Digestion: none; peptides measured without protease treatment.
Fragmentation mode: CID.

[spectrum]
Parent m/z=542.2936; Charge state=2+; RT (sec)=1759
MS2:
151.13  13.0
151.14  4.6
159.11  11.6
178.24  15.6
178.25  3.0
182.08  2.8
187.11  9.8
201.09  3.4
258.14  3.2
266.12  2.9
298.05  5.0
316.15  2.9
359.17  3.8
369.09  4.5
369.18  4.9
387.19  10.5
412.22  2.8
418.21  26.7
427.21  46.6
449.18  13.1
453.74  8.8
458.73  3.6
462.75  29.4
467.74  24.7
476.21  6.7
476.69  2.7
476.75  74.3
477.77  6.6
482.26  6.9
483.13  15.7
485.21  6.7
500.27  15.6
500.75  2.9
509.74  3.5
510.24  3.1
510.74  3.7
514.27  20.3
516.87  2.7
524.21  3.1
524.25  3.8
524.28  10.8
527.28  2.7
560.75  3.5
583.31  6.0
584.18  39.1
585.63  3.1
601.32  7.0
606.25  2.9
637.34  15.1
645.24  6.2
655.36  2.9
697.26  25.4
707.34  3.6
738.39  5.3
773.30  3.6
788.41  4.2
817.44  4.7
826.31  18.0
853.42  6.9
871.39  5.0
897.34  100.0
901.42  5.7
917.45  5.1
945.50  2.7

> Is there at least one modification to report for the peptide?
Modifications to report: none.

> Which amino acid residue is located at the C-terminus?
Leucine or isoleucine, L/I.

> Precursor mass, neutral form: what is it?
It is 1082.573 Da, since (m/z − 1.00728) × 2 gives that value.

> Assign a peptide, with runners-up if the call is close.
{"ERTIHTDVL": "99%"}

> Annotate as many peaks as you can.
477.77 y8++
637.34 b5
738.39 b6
853.42 b7
427.21 b7++
476.75 b8++
418.21 b7-H2O++
467.74 b8-H2O++
316.15 int. TDV

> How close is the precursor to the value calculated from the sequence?
Theory gives m/z 542.2933; the error is then +0.6 ppm.

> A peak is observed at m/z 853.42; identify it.
m/z 853.42 is labelled b7, which refers to the first 7 residues (ERTIHTD), charge 1+.

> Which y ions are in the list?
y8.